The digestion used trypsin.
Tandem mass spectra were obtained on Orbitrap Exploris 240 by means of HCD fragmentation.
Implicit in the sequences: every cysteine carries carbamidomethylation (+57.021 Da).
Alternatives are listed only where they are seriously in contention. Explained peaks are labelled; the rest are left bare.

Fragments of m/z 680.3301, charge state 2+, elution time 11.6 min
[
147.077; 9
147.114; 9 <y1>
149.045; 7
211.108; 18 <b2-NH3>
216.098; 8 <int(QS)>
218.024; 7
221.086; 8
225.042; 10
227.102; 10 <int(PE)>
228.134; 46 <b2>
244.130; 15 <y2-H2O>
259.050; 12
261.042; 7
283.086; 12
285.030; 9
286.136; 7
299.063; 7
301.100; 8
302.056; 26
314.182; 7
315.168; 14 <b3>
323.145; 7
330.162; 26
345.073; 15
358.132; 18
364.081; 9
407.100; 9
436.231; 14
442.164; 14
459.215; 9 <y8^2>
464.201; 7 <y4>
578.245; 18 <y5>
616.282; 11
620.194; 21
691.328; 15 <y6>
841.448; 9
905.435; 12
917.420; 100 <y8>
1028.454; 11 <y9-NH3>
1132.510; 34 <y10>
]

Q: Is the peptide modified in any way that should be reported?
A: No, none.

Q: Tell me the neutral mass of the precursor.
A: 1358.646 Da; that is (m/z − 1.00728) times 2.

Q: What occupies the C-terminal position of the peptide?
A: That is lysine (K).

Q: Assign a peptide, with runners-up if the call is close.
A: VQSQPEINDSDK
Assignment confidence: highly likely

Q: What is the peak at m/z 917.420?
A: The peak at m/z 917.420 is y8: the last 8 residues (PEINDSDK), charge 1+.

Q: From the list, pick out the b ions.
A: b2 and b3.

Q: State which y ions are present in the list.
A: y1, y4, y5, y6, y8 and y10.

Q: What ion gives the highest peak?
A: m/z 917.420: y8, the last 8 residues (PEINDSDK), charge 1+.